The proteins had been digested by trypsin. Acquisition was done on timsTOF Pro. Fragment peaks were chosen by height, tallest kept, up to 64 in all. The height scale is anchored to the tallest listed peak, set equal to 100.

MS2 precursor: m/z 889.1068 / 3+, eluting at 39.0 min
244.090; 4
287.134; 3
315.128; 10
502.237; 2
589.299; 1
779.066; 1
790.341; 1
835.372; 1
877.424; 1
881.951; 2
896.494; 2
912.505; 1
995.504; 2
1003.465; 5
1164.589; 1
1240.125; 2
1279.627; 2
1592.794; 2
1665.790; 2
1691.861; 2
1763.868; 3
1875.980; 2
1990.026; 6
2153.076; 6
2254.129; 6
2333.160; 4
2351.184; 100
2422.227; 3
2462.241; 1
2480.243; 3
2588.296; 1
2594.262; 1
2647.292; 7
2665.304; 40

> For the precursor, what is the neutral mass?
Taking the proton mass 1.00728 off the m/z and then multiplying by 3 gives 2664.299 Da.

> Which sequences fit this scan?
ADGAPTYNLAVVVDDHDMGVTHVIR - 0.99

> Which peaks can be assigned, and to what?
244.090 b3; 287.134 a4; 315.128 b4; 589.299 internal-PTYNL; 790.341 b8; 881.951 y16²⁺; 912.505 y8; 995.504 y18²⁺; 1164.589 y10; 1240.125 y23²⁺; 1279.627 y11; 1592.794 y14; 1691.861 y15; 1875.980 y17; 1990.026 y18; 2153.076 y19; 2254.129 y20; 2333.160 y21-H2O; 2351.184 y21; 2422.227 y22; 2462.241 y23-NH3; 2594.262 y24; 2665.304 precursor

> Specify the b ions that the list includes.
b3, b4 and b8.

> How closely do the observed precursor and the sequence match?
The calculated m/z equals 889.1061; accordingly, the error equals +0.7 ppm.

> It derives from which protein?
Glutamate--tRNA ligase (gltX, Q9A721), residues 178 to 202.

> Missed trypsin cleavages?
Zero.